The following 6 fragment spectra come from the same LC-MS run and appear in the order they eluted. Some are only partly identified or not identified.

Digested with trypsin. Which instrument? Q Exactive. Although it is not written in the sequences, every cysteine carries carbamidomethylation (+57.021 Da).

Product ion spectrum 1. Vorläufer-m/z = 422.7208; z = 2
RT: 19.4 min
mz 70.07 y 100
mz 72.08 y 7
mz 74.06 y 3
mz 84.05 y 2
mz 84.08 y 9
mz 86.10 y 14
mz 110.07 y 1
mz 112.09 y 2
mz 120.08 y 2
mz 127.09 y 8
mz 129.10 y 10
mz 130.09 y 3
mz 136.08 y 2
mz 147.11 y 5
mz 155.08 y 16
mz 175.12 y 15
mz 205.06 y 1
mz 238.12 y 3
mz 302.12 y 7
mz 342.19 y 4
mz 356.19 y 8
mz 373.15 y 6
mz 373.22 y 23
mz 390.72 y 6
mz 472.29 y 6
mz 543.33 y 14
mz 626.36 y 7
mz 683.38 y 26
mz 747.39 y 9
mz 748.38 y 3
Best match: PGM[Oxidation]AVPTR
Estimated confidence: near certain, 99%
Alternatives: none close
Intensity explained: 83%
Neutral mass: 843.427 Da
Assigned peaks: {"y1": 175.12, "y3": 373.22, "y4": 472.29, "y5": 543.33, "y7": 747.39, "b2": 155.08, "b3": 302.12, "b4": 373.15, "y3-NH3": 356.19, "y6-CH4SO": 626.36, "y7-CH4SO": 683.38, "b3-CH4SO": 238.12, "a2": 127.09, "prec-CH4SO^2": 390.72, "internal GM[Oxidation]": 205.06, "imm(P)": 70.07, "imm(V)": 72.08, "imm(T)": 74.06, "imm(R-NH3)": 112.09}

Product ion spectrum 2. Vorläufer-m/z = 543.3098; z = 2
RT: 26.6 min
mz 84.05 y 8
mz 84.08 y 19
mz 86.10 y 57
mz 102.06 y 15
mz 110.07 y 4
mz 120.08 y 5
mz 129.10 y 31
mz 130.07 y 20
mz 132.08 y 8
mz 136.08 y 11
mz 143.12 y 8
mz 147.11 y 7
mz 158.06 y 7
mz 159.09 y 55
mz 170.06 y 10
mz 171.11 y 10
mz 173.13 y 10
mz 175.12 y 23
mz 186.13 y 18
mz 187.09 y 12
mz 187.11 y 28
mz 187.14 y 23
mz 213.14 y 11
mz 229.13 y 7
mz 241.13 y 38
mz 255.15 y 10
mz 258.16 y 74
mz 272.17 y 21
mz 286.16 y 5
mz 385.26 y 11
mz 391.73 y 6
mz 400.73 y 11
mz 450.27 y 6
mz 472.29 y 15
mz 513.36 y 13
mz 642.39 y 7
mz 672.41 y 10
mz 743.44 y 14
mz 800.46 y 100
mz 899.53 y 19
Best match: WVGTEKLPR
Estimated confidence: near certain, 99%
Alternatives: none close
Intensity explained: 62%
Neutral mass: 1084.605 Da
Assigned peaks: {"y1": 175.12, "y2": 272.17, "y3": 385.26, "y4": 513.36, "y5": 642.39, "y6": 743.44, "y7": 800.46, "y7^2": 400.73, "y8": 899.53, "y8^2": 450.27, "b2": 286.16, "y2-NH3": 255.15, "y7-H2O^2": 391.73, "a2": 258.16, "imm(E-H2O)": 84.05, "imm(K-NH3)": 84.08, "imm(L/I)": 86.10, "imm(E)": 102.06, "imm(W)": 159.09}

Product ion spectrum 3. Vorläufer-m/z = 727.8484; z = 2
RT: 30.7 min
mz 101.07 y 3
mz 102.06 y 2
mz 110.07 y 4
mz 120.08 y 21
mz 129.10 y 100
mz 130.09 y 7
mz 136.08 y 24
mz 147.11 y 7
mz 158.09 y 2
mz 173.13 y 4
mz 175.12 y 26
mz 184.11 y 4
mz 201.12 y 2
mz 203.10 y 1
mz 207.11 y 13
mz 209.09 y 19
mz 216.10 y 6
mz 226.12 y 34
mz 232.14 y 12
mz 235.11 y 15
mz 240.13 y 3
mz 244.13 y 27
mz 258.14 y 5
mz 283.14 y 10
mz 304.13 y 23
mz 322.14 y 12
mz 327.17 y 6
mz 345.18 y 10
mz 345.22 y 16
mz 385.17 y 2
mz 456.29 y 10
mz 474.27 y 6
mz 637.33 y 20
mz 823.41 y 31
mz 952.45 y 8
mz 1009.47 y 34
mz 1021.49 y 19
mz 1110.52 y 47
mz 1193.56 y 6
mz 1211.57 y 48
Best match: N[Deamidated]KTTGEWYEIGR
Estimated confidence: very likely, 95%
Alternatives: none close
Intensity explained: 56%
Neutral mass: 1453.682 Da
Assigned peaks: {"y1": 175.12, "y2": 232.14, "y3": 345.22, "y4": 474.27, "y5": 637.33, "y6": 823.41, "y7": 952.45, "y8": 1009.47, "y9": 1110.52, "y10": 1211.57, "b2": 244.13, "b3": 345.18, "y1-NH3": 158.09, "y10-H2O": 1193.56, "b2-H2O": 226.12, "b3-H2O": 327.17, "internal TT": 203.10, "imm(E)": 102.06, "imm(Y)": 136.08}

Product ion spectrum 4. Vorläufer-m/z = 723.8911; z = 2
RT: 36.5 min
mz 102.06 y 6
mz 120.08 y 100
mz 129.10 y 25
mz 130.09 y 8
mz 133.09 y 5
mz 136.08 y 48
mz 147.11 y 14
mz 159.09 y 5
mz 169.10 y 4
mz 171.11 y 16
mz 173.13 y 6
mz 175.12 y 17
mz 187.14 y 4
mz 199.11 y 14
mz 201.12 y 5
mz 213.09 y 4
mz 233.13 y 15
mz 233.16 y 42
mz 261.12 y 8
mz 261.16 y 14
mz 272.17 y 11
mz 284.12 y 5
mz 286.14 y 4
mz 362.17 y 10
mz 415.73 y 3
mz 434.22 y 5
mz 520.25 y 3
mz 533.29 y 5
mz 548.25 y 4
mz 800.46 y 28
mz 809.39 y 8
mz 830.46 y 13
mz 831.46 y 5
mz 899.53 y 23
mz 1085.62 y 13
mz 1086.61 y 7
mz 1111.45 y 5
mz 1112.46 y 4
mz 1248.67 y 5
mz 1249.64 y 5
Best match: TPYWVGTEKLPR
Estimated confidence: near certain, 99%
Alternatives: none close
Intensity explained: 38%
Neutral mass: 1445.768 Da
Assigned peaks: {"y1": 175.12, "y2": 272.17, "y7": 800.46, "y8": 899.53, "y9": 1085.62, "y10": 1248.67, "b2": 199.11, "b3": 362.17, "b4": 548.25, "a2": 171.11, "a4": 520.25, "imm(E)": 102.06, "imm(Y)": 136.08, "imm(W)": 159.09}

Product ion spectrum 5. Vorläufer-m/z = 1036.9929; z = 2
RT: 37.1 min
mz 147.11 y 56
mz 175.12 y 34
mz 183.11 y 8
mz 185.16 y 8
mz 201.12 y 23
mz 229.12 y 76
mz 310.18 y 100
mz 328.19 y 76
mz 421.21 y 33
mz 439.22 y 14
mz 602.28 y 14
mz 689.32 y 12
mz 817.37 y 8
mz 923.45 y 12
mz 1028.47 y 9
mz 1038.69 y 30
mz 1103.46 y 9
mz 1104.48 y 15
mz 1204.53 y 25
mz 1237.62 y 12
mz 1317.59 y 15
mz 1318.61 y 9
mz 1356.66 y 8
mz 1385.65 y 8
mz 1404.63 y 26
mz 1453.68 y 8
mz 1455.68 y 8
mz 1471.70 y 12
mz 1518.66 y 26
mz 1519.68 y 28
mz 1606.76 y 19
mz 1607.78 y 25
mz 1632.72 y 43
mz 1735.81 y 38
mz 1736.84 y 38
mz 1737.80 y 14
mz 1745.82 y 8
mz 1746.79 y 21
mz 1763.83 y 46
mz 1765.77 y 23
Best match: unidentified
Neutral mass: 2071.971 Da

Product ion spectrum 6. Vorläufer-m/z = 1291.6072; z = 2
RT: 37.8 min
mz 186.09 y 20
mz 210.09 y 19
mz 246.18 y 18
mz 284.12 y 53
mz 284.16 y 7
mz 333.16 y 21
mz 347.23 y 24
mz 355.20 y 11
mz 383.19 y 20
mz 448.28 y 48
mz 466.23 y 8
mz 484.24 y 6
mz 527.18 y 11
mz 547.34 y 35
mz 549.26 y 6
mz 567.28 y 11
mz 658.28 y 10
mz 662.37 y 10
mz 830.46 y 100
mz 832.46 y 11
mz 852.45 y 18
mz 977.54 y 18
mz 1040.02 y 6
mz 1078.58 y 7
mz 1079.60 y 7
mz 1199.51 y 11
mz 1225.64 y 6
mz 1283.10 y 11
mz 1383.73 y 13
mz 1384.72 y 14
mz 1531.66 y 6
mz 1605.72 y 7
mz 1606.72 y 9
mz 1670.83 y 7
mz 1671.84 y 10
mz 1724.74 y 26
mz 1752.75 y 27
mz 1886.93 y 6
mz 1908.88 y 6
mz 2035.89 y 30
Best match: NAFGDGLSQSAEGTFTFPADVTTVK, carrying a sodium ion in place of a proton (+21.982 Da) at an undetermined site
Estimated confidence: very likely, 90%
Alternatives: none close
Neutral mass: 2581.200 Da
Assigned peaks: {"y2": 246.18, "y3": 347.23, "y4": 448.28, "y5": 547.34, "y6": 662.37, "y8": 830.46, "y9": 977.54, "y10": 1078.58, "y11": 1225.64, "y13": 1383.73, "y16": 1670.83, "b2": 186.09, "b3": 333.16, "b5": 527.18, "b12": 1199.51, "b17": 1752.75, "b20": 2035.89, "prec-NH3^2": 1283.10, "internal PAD": 284.12, "internal PADV": 383.19, "internal PADVT": 484.24, "y13 iso1": 1384.72, "y16 iso1": 1671.84}